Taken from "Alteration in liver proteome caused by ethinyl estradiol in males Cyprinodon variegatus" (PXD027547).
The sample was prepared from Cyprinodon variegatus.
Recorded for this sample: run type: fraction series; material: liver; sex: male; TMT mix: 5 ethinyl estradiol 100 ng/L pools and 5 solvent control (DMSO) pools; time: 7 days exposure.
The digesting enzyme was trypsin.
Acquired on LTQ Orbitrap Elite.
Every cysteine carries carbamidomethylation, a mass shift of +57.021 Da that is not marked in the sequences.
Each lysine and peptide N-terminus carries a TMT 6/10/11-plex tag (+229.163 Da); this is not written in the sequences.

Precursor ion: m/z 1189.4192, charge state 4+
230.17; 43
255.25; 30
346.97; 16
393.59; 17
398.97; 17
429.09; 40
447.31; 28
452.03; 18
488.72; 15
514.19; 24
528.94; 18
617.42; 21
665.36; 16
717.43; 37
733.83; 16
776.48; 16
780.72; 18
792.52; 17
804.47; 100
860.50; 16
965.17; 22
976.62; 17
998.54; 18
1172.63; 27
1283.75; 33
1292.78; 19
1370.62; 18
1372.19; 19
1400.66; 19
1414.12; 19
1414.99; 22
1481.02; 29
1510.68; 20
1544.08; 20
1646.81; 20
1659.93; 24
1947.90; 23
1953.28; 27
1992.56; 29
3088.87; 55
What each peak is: [(804.47, "b6"), (230.17, "cleaved tag"), (717.43, "b5"), (1283.75, "y10"), (447.31, "y2"), (1172.63, "b10"), (617.42, "y4"), (998.54, "b8-H2O"), (860.50, "y6")]
Hits:
1. VTSSLSPDGVLTVEAPINKPAIEYSETTIPINVENAVAK (weak)
Measured neutral mass: 4753.648 Da